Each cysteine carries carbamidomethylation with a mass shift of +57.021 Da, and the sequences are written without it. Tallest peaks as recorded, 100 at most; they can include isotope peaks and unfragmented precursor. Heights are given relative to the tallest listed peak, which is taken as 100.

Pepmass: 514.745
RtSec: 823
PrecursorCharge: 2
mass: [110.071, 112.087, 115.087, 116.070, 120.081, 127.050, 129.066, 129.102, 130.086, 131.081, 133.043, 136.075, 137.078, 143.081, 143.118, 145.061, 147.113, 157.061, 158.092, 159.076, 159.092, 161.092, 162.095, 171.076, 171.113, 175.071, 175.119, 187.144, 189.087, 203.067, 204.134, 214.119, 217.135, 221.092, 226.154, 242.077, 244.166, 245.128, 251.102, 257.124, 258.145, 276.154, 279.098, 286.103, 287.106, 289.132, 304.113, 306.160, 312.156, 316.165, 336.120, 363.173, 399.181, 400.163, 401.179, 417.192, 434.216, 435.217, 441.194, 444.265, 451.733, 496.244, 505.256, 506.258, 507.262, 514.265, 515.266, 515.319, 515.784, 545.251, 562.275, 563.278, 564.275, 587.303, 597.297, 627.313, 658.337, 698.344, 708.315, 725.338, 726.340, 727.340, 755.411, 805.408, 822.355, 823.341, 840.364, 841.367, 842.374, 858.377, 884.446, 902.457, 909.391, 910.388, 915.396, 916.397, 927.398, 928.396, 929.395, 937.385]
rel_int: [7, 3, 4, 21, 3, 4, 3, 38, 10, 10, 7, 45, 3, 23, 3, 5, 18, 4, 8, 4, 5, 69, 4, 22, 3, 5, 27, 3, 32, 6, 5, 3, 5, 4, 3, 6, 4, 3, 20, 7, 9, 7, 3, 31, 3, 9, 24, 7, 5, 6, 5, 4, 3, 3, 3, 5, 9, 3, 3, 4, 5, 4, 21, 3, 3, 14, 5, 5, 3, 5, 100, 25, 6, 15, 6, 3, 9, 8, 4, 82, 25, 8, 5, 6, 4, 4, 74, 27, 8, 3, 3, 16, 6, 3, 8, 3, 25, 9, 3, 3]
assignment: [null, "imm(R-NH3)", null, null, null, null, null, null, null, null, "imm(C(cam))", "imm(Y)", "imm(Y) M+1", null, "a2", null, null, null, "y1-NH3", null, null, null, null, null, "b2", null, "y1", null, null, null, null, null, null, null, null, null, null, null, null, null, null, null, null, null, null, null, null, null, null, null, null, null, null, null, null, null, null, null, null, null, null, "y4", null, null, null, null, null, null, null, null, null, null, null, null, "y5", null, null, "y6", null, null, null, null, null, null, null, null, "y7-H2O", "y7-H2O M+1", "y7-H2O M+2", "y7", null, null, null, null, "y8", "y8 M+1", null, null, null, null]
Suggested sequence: LGCTTASYR
Est. probability: 99%
Explained intensity: 20%; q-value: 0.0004; Observed mass: 1027.475 Da; Stretches of unproven order: A6-Y8
Probably mixed in: TSDYGAQMR, charge 2, m/z 514.73; its peaks: 189.087 is b2, 304.113 is b3, 306.160 is y2, 434.216 is y3, 505.256 is y4, 562.275 is y5, 725.338 is y6, 927.398 is y8

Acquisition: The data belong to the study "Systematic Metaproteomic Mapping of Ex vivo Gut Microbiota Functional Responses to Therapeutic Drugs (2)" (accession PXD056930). Sample details: organism: human gut metagenome; material: feces (ex vivo cultured gut microbiota). The protease here was trypsin. MS/MS on Orbitrap Exploris 480, fragmentation by HCD.